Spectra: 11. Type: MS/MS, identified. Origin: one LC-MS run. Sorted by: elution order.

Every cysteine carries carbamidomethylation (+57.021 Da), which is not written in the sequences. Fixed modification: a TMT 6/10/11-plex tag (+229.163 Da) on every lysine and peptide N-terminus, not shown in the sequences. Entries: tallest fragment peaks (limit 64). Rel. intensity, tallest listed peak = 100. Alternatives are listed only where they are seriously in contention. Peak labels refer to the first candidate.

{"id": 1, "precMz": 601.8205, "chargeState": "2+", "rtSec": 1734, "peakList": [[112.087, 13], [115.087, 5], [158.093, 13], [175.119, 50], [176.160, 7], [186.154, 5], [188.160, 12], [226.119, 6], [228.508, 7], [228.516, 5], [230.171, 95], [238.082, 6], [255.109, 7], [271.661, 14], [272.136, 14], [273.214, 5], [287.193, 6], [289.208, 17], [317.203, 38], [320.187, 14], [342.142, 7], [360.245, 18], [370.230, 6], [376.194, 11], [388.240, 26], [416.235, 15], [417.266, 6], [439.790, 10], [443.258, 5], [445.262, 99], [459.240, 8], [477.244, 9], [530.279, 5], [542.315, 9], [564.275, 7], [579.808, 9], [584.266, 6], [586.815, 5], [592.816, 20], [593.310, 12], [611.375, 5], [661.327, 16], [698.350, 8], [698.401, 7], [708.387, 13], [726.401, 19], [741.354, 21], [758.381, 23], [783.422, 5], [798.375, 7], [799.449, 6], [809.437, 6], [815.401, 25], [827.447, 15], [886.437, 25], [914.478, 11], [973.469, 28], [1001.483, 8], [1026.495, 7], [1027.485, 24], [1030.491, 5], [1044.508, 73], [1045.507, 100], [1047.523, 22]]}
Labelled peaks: 175.12 y1 +R, 376.19 y3 +SN, 477.24 y4 +T, 564.28 y5 +S, 661.33 y6 +P, 758.38 y7 +P, 815.40 y8 +G, 886.44 y9 +A, 317.20 b1 +S, 388.24 b2 +A, 445.26 b3 +G, 542.32 b4 +P, 726.40 b6 +PS, 827.45 b7 +T, 914.48 b8 +S, 158.09 y1-NH3, 272.14 y2-NH3, 741.35 y7-NH3, 798.38 y8-NH3, 370.23 b2-H2O, 708.39 b6-H2O, 809.44 b7-H2O, 289.21 a1, 360.25 a2, 417.27 a3, 698.40 a6, 799.45 a7, 592.82 p-H2O^2, 593.31 p-NH3^2, 226.12 internal AGP, 584.27 internal PPSTSN, 112.09 imm(R-NH3), 230.17 cleaved tag
Peptide: SAGPPSTSNR (99%)
Protein: Cruciform DNA-recognizing protein 1 (CRP1, P38845)

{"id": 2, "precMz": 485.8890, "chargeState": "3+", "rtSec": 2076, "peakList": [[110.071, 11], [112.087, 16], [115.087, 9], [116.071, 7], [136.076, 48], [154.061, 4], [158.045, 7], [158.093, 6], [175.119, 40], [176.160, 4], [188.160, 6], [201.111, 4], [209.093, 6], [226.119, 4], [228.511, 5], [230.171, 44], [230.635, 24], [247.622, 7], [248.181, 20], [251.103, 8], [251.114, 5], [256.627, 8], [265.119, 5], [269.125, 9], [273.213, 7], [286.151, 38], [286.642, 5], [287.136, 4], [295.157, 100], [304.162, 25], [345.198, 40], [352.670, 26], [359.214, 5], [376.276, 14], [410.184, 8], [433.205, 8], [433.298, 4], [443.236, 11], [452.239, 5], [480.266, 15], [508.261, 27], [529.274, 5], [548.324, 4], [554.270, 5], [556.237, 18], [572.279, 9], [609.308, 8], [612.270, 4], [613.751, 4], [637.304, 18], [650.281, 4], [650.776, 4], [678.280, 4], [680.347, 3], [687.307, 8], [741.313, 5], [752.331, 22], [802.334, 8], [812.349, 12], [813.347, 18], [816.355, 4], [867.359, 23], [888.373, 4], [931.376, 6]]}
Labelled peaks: 175.12 y1 +R, 304.16 y2 +E, 230.64 y3^2 +R, 295.16 y4^2 +E, 352.67 y5^2 +D, 410.18 y6^2 +D, 556.24 y8^2 +YE, 345.20 b1 +D, 508.26 b2 +Y, 637.30 b3 +E, 752.33 b4 +D, 867.36 b5 +D, 158.09 y1-NH3, 286.15 y2-H2O, 287.14 y2-NH3, 443.24 y3-NH3, 572.28 y4-NH3, 286.64 y4-NH3^2, 687.31 y5-NH3, 802.33 y6-NH3, 931.38 y7-NH3, 480.27 a2, 609.31 a3, 112.09 imm(R-NH3), 136.08 imm(Y), 230.17 cleaved tag
Peptide: DYEDDERER (99%)
Protein: Squalene epoxidase ERG1 (ERG1, P32476)

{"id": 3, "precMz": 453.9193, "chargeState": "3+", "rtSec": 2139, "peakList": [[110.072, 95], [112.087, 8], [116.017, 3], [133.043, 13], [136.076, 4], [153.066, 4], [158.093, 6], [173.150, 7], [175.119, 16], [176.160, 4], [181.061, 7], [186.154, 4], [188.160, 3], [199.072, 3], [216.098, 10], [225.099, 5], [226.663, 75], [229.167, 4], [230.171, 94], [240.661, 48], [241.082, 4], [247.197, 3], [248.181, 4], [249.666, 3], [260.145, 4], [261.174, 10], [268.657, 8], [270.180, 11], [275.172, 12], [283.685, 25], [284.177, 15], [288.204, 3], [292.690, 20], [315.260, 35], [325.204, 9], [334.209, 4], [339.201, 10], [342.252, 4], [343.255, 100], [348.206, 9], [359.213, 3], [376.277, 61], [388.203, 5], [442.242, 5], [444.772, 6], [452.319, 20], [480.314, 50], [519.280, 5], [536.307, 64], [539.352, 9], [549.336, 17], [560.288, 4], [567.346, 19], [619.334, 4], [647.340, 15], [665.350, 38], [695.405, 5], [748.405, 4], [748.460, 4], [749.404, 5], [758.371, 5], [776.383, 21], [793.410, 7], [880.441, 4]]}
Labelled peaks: 376.28 y1 +K, 536.31 y2 +C, 268.66 y2^2, 665.35 y3 +E, 793.41 y4 +Q, 880.44 y5 +S, 343.26 b1 +L, 480.31 b2 +H, 240.66 b2^2, 567.35 b3 +S, 284.18 b3^2, 695.41 b4 +Q, 348.21 b4^2, 519.28 y2-NH3, 260.15 y2-NH3^2, 647.34 y3-H2O, 776.38 y4-NH3, 388.20 y4-H2O^2, 549.34 b3-H2O, 275.17 b3-H2O^2, 339.20 b4-H2O^2, 315.26 a1, 452.32 a2, 539.35 a3, 216.10 internal SQ, 225.10 internal HS, 110.07 imm(H), 133.04 imm(C(cam)), 230.17 cleaved tag
Peptide: LHSQECK (99%)
Protein: Translocation protein SEC62 (SEC62, P21825)

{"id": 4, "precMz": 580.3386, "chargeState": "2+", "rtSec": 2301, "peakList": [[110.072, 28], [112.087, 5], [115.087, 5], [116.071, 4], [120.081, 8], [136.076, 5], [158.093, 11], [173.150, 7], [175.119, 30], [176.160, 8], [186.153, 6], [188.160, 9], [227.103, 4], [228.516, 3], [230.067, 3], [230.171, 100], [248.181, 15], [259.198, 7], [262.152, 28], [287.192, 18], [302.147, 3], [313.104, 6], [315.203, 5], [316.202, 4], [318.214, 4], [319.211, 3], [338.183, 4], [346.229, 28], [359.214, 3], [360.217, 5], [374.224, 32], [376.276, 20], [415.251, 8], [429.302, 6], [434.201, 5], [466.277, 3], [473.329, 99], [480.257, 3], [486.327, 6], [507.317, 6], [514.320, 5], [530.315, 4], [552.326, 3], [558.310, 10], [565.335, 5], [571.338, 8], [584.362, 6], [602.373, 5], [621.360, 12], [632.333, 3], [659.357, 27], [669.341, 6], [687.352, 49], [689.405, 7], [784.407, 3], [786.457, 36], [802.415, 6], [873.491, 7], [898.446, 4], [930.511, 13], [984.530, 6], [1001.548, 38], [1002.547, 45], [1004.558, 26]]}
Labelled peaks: 376.28 y1 +K, 473.33 y2 +P, 602.37 y3 +E, 689.41 y4 +S, 786.46 y5 +P, 873.49 y6 +S, 287.19 b1 +G, 374.22 b2 +S, 558.31 b4 +PS, 687.35 b5 +E, 784.41 b6 +P, 584.36 y3-H2O, 669.34 b5-H2O, 259.20 a1, 346.23 a2, 530.32 a4, 659.36 a5, 571.34 p-H2O^2, 230.17 cleaved tag
Peptide: GSPSEPK (99%)

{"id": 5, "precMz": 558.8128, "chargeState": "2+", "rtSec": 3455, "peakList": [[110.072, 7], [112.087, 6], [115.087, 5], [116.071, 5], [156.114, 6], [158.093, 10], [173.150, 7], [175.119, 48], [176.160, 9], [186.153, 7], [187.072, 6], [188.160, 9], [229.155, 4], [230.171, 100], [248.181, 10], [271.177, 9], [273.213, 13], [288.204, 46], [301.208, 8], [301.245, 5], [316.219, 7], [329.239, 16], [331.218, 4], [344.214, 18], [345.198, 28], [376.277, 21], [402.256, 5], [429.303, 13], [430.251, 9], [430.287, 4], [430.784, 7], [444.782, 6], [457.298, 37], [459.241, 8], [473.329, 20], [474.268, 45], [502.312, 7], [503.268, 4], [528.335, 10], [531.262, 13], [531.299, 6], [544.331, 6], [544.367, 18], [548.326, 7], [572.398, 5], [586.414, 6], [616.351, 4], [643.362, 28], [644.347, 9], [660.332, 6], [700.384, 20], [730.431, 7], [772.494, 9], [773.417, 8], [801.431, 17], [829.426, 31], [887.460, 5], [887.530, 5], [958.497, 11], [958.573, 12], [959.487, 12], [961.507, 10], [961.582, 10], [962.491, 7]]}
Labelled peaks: 175.12 y1 +R, 288.20 y2 +I, 474.27 y4 +GE, 660.33 y6 +AD, 773.42 y7 +L, 344.21 b1 +N, 457.30 b2 +L, 528.34 b3 +A, 643.36 b4 +D, 700.38 b5 +G, 829.43 b6 +E, 158.09 y1-NH3, 271.18 y2-NH3, 316.22 a1, 429.30 a2, 801.43 a6, 112.09 imm(R-NH3), 230.17 cleaved tag
Peptide: NLADGEIR (99%)
Protein: Phospholipid-transporting ATPase DNF1 (DNF1, P32660)

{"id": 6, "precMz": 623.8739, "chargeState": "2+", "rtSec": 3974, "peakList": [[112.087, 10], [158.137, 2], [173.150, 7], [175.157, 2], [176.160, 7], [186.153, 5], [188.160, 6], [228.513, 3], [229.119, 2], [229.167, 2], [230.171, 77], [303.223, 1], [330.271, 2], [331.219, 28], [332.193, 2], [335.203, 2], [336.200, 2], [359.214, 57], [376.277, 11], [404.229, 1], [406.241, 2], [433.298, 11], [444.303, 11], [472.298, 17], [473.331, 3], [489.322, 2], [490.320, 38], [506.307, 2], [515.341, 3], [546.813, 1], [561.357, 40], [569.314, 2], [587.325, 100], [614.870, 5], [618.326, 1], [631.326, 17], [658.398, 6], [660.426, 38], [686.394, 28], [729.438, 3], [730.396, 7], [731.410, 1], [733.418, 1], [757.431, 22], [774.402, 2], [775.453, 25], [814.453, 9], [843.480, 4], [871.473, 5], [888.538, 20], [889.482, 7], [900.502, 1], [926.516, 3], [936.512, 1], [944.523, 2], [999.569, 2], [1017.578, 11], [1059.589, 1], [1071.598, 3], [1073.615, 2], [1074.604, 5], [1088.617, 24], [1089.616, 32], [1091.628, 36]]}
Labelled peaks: 376.28 y1 +K, 433.30 y2 +G, 490.32 y3 +G, 561.36 y4 +A, 660.43 y5 +V, 775.45 y6 +D, 888.54 y7 +I, 359.21 b1 +E, 472.30 b2 +I, 587.33 b3 +D, 686.39 b4 +V, 757.43 b5 +A, 814.45 b6 +G, 871.47 b7 +G, 569.31 b3-H2O, 331.22 a1, 444.30 a2, 658.40 a4, 729.44 a5, 843.48 a7, 614.87 p-H2O^2, 229.12 internal ID, 230.17 cleaved tag
Peptide: EIDVAGGK (99%)
Protein: Small ribosomal subunit protein eS7A (RPS7A, P26786)

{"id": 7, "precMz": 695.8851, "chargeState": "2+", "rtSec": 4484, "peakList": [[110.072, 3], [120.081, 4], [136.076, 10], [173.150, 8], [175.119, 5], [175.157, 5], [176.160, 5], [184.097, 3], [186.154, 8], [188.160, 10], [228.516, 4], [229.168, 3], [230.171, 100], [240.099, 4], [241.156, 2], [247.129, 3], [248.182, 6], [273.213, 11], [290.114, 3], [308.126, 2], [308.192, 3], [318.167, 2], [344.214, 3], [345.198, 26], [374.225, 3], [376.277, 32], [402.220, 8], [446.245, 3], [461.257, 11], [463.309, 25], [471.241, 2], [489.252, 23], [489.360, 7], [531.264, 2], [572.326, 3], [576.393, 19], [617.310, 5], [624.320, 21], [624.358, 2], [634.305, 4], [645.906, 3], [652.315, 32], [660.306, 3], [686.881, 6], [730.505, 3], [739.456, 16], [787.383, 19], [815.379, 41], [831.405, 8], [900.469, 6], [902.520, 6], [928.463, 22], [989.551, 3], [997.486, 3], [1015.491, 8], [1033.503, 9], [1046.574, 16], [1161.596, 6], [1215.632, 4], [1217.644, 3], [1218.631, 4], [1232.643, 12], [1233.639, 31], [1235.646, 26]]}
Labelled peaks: 376.28 y1 +K, 463.31 y2 +S, 576.39 y3 +L, 739.46 y4 +Y, 902.52 y5 +Y, 989.55 y6 +S, 1046.57 y7 +G, 345.20 b1 +D, 402.22 b2 +G, 489.25 b3 +S, 652.32 b4 +Y, 815.38 b5 +Y, 928.46 b6 +L, 1015.49 b7 +S, 471.24 b3-H2O, 634.31 b4-H2O, 997.49 b7-H2O, 374.23 a2, 461.26 a3, 624.32 a4, 787.38 a5, 900.47 a6, 686.88 p-H2O^2, 290.11 internal GSY-H2O, 308.13 internal GSY, 136.08 imm(Y), 230.17 cleaved tag
Peptide: DGSYYLSK (99%)
Protein: Low-affinity glucose transporter HXT3 (HXT3, P32466)

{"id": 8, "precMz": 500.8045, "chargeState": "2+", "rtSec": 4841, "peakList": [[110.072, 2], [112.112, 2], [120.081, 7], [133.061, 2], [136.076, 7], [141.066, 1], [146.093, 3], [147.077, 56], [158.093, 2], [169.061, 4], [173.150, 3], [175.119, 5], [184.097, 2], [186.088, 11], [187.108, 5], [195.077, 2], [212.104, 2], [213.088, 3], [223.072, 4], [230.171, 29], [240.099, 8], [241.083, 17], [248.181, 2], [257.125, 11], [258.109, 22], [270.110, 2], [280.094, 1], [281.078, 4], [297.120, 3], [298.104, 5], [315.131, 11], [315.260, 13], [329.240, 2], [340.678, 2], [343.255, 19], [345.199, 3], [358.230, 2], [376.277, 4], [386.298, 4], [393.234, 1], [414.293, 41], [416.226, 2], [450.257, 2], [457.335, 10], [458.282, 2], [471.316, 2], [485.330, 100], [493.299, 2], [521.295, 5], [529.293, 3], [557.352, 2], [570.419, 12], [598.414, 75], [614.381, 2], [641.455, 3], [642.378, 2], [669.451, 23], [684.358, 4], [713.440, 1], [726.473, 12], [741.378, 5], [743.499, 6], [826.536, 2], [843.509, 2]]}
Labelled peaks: 147.08 y1 +Q, 343.26 b1 +I, 414.29 b2 +A, 485.33 b3 +A, 598.41 b4 +L, 669.45 b5 +A, 726.47 b6 +G, 257.13 y2-H2O, 258.11 y2-NH3, 315.13 y3-NH3, 315.26 a1, 386.30 a2, 457.34 a3, 570.42 a4, 641.46 a5, 158.09 internal GQ-CO, 186.09 internal GQ, 230.17 cleaved tag
Peptide: IAALAGQQ (99%)
Protein: Large ribosomal subunit protein uL18 (RPL5, P26321)

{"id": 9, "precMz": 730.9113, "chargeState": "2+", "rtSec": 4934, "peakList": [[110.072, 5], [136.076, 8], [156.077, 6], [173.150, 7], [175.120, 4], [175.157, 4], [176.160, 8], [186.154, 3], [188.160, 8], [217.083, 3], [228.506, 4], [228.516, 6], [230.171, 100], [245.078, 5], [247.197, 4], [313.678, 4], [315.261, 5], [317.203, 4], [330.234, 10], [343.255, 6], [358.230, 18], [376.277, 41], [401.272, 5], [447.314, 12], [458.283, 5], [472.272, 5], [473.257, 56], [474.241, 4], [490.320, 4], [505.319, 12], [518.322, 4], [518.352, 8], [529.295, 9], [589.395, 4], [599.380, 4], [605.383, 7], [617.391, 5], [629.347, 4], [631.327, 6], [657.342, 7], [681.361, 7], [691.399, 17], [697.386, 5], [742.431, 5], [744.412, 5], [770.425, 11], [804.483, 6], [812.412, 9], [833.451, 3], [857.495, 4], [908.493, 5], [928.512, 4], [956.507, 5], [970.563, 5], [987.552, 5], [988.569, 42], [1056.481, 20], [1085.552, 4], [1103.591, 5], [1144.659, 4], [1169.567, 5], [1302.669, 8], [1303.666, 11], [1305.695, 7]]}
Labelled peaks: 376.28 y1 +K, 505.32 y2 +E, 691.40 y3 +W, 804.48 y4 +L, 988.57 y6 +PS, 1103.59 y7 +D, 358.23 b1 +Q, 473.26 b2 +D, 657.34 b4 +PS, 770.43 b5 +L, 956.51 b6 +W, 1085.55 b7 +E, 970.56 y6-H2O, 330.23 a1, 629.35 a4, 742.43 a5, 928.51 a6, 230.17 cleaved tag
Peptide: QDPSLWEK (99%)
Protein: Essential for maintenance of the cell wall protein 1 (EMW1, P42842)

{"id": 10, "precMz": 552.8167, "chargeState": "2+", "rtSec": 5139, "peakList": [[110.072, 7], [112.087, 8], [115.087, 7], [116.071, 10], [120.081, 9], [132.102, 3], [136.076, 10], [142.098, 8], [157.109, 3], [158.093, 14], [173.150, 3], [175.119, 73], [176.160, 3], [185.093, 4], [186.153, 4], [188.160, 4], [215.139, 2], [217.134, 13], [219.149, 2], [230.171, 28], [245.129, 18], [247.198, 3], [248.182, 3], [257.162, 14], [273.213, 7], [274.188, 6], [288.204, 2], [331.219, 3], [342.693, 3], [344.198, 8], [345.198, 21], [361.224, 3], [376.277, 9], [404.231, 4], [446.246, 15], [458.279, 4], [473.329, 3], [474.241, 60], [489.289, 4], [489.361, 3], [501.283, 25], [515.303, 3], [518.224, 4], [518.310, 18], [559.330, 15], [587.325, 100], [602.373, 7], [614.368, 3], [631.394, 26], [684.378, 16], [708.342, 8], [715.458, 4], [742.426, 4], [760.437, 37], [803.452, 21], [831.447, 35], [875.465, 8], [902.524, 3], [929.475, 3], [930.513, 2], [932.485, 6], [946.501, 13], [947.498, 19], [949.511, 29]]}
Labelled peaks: 175.12 y1 +R, 274.19 y2 +V, 518.31 y4 +PF, 631.39 y5 +L, 760.44 y6 +E, 345.20 b1 +D, 474.24 b2 +E, 587.33 b3 +L, 684.38 b4 +P, 831.45 b5 +F, 930.51 b6 +V, 157.11 y1-H2O, 158.09 y1-NH3, 257.16 y2-NH3, 404.23 y3-NH3, 501.28 y4-NH3, 614.37 y5-NH3, 742.43 y6-H2O, 446.25 a2, 559.33 a3, 803.45 a5, 902.52 a6, 217.13 internal PF-CO, 245.13 internal PF, 344.20 internal PFV, 112.09 imm(R-NH3), 120.08 imm(F), 230.17 cleaved tag
Peptide: DELPFVR (99%)
Protein: ATP-dependent RNA helicase MSS116, mitochondrial (MSS116, P15424)

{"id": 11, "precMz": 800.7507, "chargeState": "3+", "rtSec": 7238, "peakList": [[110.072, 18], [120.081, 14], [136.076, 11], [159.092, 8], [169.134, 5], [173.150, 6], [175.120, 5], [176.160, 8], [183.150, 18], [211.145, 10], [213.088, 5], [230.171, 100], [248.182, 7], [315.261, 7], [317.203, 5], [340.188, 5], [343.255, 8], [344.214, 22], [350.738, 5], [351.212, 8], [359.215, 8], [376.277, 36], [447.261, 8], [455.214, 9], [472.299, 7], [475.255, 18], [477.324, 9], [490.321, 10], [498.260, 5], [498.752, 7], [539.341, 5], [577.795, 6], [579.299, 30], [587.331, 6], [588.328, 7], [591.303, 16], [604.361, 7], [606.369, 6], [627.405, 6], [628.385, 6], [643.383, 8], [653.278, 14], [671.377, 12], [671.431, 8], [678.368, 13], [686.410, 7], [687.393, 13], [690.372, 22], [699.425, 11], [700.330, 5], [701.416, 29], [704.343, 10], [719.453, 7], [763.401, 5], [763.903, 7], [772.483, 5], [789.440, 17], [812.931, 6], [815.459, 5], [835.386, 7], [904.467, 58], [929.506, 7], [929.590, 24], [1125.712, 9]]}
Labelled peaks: 376.28 y1 +K, 490.32 y2 +N, 604.36 y3 +N, 701.42 y4 +P, 351.21 y4^2, 815.46 y5 +N, 929.51 y6 +N, 359.22 b1 +E, 591.30 b3 +MT, 690.37 b4 +V, 789.44 b5 +V, 904.47 b6 +D, 587.33 y3-NH3, 340.19 internal PLE, 455.21 internal DPLE, 230.17 cleaved tag
Peptide: EMTVVDPLEDINNPNNK (99%)
Protein: Ribosome biogenesis protein YTM1 (YTM1, Q12024)

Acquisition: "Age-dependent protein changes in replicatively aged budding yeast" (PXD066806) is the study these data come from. Organism(s): Saccharomyces cerevisiae. Sample details: strain: BY4743 (diploid); material: isolated nuclei. Digestion: trypsin. MS instrument: Q Exactive.